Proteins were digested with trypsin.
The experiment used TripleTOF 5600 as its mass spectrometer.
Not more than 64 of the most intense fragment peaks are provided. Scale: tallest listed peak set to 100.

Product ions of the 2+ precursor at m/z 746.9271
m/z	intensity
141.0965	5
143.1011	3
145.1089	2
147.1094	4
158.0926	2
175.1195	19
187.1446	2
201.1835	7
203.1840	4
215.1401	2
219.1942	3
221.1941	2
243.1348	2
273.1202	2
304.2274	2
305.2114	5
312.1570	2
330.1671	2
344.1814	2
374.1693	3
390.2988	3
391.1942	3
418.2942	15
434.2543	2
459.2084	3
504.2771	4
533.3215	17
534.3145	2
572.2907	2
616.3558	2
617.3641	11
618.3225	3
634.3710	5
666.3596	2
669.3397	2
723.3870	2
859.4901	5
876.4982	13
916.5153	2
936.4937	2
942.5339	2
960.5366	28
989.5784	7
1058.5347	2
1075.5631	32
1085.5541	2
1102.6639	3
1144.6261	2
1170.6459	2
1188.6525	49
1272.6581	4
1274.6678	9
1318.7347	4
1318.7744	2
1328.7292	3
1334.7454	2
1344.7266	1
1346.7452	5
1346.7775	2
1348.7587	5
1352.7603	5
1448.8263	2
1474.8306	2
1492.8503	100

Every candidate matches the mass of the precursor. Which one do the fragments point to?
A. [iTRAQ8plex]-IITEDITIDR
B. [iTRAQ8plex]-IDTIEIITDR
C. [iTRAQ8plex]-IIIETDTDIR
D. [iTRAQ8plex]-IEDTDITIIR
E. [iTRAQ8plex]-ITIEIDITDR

Candidate B. b and y ions matched: 8 for A, 14 for B, 6 for C, 4 for D and 8 for E.

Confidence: 0.99
Fragment matches:
| m/z | ion |
|---|---|
| 175.1195 | y1 |
| 391.1942 | y3 |
| 504.2771 | y4 |
| 617.3641 | y5 |
| 859.4901 | y7 |
| 960.5366 | y8 |
| 1075.5631 | y9 |
| 418.2942 | b1 |
| 533.3215 | b2 |
| 634.3710 | b3 |
| 876.4982 | b5 |
| 989.5784 | b6 |
| 1102.6639 | b7 |
| 1318.7347 | b9 |
| 158.0926 | y1-NH3 |
| 273.1202 | y2-NH3 |
| 374.1693 | y3-NH3 |
| 942.5339 | y8-H2O |
| 1058.5347 | y9-NH3 |
| 616.3558 | b3-H2O |
| 390.2988 | a1 |
| 1492.8503 | prec |
| 187.1446 | TI-CO internal |
| 215.1401 | TI internal |
| 243.1348 | IE internal |
| 312.1570 | DTI-H2O internal |
| 330.1671 | DTI internal |
| 344.1814 | TIE internal |
| 459.2084 | DTIE internal |
| 305.2114 | cleaved tag |